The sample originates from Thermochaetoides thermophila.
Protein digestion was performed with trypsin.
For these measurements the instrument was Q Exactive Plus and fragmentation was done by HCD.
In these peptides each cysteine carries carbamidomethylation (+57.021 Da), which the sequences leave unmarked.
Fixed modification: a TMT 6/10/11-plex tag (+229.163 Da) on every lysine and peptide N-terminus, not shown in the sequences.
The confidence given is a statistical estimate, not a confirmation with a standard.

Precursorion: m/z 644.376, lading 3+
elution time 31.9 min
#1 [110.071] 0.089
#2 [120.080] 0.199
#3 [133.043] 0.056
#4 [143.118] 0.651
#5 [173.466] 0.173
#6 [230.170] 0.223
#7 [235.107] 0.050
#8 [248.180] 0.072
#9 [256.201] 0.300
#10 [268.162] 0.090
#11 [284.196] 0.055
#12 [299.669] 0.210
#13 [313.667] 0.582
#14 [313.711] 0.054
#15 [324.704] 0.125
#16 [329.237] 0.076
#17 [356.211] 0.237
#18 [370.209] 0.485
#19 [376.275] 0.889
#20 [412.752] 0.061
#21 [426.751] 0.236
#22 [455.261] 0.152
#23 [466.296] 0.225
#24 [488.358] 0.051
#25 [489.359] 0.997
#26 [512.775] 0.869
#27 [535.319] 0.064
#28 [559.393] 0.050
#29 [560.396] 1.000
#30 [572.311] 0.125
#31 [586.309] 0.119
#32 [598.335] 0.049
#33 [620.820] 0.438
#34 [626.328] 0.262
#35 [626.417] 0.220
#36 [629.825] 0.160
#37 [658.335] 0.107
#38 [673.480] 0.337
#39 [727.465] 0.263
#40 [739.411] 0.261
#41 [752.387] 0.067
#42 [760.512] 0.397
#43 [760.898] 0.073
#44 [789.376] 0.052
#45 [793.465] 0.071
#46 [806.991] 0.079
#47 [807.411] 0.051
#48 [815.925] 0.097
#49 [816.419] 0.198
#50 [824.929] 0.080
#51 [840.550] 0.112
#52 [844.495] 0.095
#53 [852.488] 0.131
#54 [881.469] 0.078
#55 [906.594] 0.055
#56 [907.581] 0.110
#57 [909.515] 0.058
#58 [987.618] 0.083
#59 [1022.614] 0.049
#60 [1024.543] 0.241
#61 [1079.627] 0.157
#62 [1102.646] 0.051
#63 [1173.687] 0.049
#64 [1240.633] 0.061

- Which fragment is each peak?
  y(1)	376.28
y(2)	489.36
y(3)	560.40
y(4)	673.48
y(5)	760.51
y(6)	907.58
y(7)	1022.61
y(8)	1079.63
b(1)	329.24
b(2)	466.30
b(3)	626.33
b(3)++	313.67
b(4)	739.41
b(4)++	370.21
b(5)	852.49
b(5)++	426.75
b(6)	909.52
b(6)++	455.26
b(7)	1024.54
b(7)++	512.78
b(8)++	586.31
b(9)++	629.83
b(9)-H2O	1240.63
b(9)-H2O++	620.82
a(3)	598.34
internal-FS	235.11
internal-LLG	284.20
immonium H	110.07
immonium F	120.08
immonium C(cam)	133.04
intact tag	230.17

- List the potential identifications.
  VHCLLGDFSLALK, 99%